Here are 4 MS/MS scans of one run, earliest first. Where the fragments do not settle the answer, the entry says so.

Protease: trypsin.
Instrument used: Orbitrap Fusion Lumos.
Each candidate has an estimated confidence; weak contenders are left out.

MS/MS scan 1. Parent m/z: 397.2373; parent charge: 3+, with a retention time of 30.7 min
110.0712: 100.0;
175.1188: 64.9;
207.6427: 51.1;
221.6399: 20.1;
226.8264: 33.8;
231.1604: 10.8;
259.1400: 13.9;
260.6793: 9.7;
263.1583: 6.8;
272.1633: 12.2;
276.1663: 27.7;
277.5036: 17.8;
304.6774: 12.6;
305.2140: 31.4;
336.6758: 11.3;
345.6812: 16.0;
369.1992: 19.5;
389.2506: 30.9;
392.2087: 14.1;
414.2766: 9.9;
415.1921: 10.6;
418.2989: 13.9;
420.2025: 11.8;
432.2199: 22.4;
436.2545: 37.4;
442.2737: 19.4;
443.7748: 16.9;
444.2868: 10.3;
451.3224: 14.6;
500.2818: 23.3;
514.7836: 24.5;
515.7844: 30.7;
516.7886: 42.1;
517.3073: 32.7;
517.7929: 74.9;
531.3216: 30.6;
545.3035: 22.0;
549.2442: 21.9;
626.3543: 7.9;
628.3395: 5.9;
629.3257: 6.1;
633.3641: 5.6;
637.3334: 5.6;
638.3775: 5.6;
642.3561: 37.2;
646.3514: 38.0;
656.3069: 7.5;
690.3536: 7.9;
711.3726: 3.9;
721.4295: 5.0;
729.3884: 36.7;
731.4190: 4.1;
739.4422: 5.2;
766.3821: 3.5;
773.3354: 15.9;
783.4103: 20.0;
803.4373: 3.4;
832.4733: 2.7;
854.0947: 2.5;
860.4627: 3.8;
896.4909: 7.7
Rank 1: [TMTpro]-RSPLQER
Confidence: highly likely, 95%
Lower-ranked matches: none close
Matched peaks: 175.1188 is y1; 432.2199 is y3; 545.3035 is y4; 642.3561 is y5; 729.3884 is y6; 231.1604 is b1(2+); 443.7748 is b5(2+); 415.1921 is y3-NH3; 711.3726 is y6-H2O; 531.3216 is b2-NH3; 305.2140 is whole tag
Probable co-eluting peptide: [TMTpro]-HTM[Oxidation]IHEQITR (4+), giving 276.1663 is y2; 389.2506 is y3; 517.3073 is y4; 646.3514 is y5; 690.3536 is b3; 783.4103 is y6; 803.4373 is b4; 896.4909 is y7

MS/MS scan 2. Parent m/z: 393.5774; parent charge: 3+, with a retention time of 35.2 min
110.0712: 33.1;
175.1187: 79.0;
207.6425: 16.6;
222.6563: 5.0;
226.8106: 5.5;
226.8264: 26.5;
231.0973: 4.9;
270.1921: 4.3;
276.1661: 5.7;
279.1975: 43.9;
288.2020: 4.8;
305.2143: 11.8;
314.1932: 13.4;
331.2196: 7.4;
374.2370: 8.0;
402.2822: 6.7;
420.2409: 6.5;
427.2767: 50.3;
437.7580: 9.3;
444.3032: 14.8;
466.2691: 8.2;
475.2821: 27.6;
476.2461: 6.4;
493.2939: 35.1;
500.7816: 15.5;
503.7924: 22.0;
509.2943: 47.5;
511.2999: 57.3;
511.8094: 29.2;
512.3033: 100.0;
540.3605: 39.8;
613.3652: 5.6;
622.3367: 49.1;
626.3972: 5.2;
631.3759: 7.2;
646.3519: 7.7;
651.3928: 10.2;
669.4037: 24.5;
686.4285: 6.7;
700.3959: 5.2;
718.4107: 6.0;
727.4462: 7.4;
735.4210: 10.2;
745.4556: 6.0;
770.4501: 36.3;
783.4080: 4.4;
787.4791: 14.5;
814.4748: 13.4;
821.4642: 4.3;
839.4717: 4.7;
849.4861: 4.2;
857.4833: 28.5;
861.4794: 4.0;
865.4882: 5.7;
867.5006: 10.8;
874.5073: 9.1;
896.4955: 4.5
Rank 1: [TMTpro]-STEIIRR
Confidence: almost certain, 98%
Lower-ranked matches: none close
Matched peaks: 175.1187 is y1; 331.2196 is y2; 444.3032 is y3; 222.6563 is y3(2+); 279.1975 is y4(2+); 686.4285 is y5; 787.4791 is y6; 493.2939 is b2; 622.3367 is b3; 735.4210 is b4; 314.1932 is y2-NH3; 427.2767 is y3-NH3; 540.3605 is y4-NH3; 669.4037 is y5-NH3; 770.4501 is y6-NH3; 475.2821 is b2-H2O; 231.0973 is TE internal; 270.1921 is IR internal; 305.2143 is whole tag

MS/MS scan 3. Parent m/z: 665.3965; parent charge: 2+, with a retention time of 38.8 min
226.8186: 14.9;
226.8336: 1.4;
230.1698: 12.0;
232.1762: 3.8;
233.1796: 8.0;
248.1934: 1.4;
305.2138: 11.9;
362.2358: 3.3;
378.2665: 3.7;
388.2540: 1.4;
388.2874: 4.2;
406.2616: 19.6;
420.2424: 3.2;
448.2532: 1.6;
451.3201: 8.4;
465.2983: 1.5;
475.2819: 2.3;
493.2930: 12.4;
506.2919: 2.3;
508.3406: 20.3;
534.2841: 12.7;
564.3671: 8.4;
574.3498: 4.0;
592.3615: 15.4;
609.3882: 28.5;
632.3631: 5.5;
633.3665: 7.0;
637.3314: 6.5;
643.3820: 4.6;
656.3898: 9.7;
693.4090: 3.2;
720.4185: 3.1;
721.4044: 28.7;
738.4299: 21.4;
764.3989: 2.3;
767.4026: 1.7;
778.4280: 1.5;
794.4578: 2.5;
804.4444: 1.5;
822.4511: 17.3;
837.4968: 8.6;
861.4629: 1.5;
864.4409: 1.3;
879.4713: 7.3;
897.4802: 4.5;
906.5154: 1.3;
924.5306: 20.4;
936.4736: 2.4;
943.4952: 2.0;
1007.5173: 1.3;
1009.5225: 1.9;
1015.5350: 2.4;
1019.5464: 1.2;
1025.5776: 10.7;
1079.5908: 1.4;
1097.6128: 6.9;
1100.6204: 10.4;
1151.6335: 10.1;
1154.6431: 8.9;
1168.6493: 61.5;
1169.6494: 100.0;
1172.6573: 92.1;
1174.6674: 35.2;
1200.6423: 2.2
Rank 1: no peptide assigned

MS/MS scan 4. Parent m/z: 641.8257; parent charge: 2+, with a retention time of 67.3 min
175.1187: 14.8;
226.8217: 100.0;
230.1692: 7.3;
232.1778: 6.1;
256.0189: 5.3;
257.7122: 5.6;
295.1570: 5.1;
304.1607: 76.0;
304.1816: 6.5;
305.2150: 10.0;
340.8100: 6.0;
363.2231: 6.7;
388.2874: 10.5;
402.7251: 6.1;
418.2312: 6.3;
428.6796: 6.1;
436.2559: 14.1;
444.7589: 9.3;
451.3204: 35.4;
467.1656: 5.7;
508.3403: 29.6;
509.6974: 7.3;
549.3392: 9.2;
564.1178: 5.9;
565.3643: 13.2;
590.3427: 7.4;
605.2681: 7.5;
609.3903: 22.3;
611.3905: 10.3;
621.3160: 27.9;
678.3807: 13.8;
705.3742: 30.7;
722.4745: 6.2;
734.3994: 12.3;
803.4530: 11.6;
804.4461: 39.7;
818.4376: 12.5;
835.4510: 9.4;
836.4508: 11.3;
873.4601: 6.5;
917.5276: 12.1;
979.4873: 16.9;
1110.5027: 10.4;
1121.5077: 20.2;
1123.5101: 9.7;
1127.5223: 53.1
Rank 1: [TMTpro]-MLEWDER
Confidence: more likely than not, 75%
Lower-ranked matches: none close
Matched peaks: 175.1187 is y1; 304.1607 is y2; 605.2681 is y4; 436.2559 is b1; 549.3392 is b2; 678.3807 is b3; 979.4873 is b5; 305.2150 is whole tag